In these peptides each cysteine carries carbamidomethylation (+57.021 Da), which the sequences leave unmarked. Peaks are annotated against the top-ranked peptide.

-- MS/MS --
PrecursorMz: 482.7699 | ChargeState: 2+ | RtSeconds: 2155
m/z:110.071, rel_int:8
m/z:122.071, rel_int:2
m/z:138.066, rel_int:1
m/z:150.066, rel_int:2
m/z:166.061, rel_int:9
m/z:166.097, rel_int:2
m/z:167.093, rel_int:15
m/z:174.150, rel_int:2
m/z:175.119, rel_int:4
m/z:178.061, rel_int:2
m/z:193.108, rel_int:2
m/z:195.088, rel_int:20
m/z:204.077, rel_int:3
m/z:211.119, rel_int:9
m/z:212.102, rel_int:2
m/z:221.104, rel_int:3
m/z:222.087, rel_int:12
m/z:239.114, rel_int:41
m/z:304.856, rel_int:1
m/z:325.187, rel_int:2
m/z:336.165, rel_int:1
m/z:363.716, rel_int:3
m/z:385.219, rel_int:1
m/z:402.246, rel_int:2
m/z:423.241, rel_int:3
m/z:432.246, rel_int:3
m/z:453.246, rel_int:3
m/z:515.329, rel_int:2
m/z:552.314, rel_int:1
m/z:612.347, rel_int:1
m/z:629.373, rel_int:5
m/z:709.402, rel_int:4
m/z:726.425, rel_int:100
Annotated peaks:
mz,ion
110.071,imm. H
175.119,y1+
211.119,a2+
212.102,int. PN
221.104,b2-H2O+
239.114,b2+
336.165,b3+
363.716,y7++
432.246,y8++
515.329,y5+
552.314,int. PNVVAA
612.347,y6-NH3+
629.373,y6+
709.402,y7-NH3+
726.425,y7+
Best candidate: THPNVVAAR
Match probability: 99%
Modified residues: none; Precursor mass error: +0.2 ppm; Backbone bonds with an ion: 5 of 8; Specificity: one end was not made by the enzyme; Order taken from the database: V5-A8

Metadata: The sample derives from Homo sapiens. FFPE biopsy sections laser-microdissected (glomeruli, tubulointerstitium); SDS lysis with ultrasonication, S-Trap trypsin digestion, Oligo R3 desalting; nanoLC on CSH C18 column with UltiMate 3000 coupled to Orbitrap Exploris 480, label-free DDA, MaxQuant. Sample conditions: material: laser-microdissected kidney biopsy tissue (FFPE); clinical group: idiopathic nephrotic syndrome. enzyme=trypsin. Setup: Orbitrap Exploris 480, HCD.